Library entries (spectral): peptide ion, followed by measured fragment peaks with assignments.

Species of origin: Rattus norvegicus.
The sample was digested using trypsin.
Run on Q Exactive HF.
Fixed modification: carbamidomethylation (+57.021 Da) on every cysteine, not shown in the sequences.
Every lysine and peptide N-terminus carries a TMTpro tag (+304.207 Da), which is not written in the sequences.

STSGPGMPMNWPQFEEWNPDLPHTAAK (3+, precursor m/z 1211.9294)
110.071 5 immonium H
115.087 2
120.081 3 immonium F
138.055 22
144.065 3
159.092 15 immonium W
168.066 7
175.119 3
186.076 6
204.087 16
212.103 2 internal-GPG
213.087 4
226.119 13
229.101 3
230.170 7
232.177 2
233.180 6
235.119 12
274.092 7
292.103 2
301.130 3
305.214 8 whole tag
315.148 3
323.225 9
343.142 15 internal-PMN
348.257 5
366.139 6
373.187 8 internal-PQF
388.288 4
392.247 10 b1
416.255 3 y5^2
451.320 24 y1
464.781 4 y6^2
478.241 3 internal-PHTAA
493.294 9 b2
502.230 14 internal-PQFE
522.356 20 y2
529.220 7 internal-PMNW
580.326 13 b3
593.395 30 y3
603.278 2
605.396 2
620.358 3
631.272 4 internal-PQFEE
632.275 7
637.348 21 b4
676.434 5 y4-H2O
694.442 38 y4
748.417 5
768.420 11 y11-H2O^2
789.356 5
791.422 46 b6
804.409 2
813.490 8 y5-H2O
817.349 3 internal-PQFEEW
818.354 6
831.500 18 y5
846.465 3
894.466 9 a7
895.468 24
910.544 11 y6-H2O
915.376 4
922.462 37 b7
923.462 89
928.554 100 y6
931.395 3
932.397 8
1002.601 4
1019.513 2 b8
1020.516 5
1037.524 4
1041.639 18 y7
1085.056 3
1096.593 4
1114.644 5
1124.565 6
1144.477 4
1151.556 18
1157.667 6
1160.494 3
1213.589 16
1235.705 2 y9-H2O
1236.713 6
1237.605 2
1254.721 80
1265.598 46
1368.764 16
1406.673 5
1424.684 17
1434.662 4
1451.678 17
1452.679 43
1554.843 10
2185.111 6
2187.120 11
2426.256 7
2715.330 5
3476.675 5
3481.708 2
3620.768 5
Probability correct: 0.99